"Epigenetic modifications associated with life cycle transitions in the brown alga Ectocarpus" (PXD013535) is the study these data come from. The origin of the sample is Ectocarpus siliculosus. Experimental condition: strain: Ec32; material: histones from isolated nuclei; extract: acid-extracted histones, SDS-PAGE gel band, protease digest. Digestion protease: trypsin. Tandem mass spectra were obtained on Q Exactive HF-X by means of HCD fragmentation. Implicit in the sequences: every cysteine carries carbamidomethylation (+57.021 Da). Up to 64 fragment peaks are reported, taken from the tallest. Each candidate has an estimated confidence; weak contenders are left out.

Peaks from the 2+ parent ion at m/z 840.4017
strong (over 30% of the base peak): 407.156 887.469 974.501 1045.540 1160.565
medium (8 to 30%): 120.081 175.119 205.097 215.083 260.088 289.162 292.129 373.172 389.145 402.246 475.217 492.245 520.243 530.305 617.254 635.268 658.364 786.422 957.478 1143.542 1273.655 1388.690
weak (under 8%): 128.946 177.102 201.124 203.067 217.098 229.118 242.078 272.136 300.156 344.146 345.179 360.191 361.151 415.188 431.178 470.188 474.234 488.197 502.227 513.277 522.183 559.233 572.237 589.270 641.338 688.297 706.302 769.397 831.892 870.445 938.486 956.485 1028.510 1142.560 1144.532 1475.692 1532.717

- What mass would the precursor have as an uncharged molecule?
  1678.789 Da, from (m/z − 1.00728) × 2.

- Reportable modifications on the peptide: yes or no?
  None to report.

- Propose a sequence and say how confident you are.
  FGSDLDASTQQQLNR
Assignment confidence: very strong

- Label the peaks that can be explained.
  974.501	y8
1160.565	y10
1045.540	y9
887.469	y7
407.156	b4
120.081	imm(F)
786.422	y6
205.097	b2
289.162	y2
658.364	y5
530.305	y4
1273.655	y11
402.246	y3
492.245	a5
175.119	y1
389.145	b4-18
292.129	b3
635.268	b6
617.254	b6-18
520.243	b5
260.088	int GSD
373.172	int GSDL
957.478	y8-17
1143.542	y10-17
502.227	b5-18
344.146	int DLD
1142.560	y10-18
431.178	int SDLD
1028.510	y9-17
242.078	int GSD-18
688.297	b7-18
229.118	int DL
769.397	y6-17
177.102	a2
706.302	b7
203.067	int SD
641.338	y5-17
870.445	y7-17
1532.717	y14
201.124	int DL-28
272.136	y2-17
956.485	y8-18
513.277	y4-17
831.892	precursor-17^2
300.156	int LDA

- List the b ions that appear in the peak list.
  b2, b3, b4, b5, b6 and b7.

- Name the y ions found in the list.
  y1, y2, y3, y4, y5, y6, y7, y8, y9, y10, y11 and y14.

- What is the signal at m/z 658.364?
  At m/z 658.364: y5, corresponding to the last 5 residues (QQLNR), charge 1+.

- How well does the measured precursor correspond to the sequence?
  Since the calculated m/z is 840.4028, the error works out to -1.3 ppm.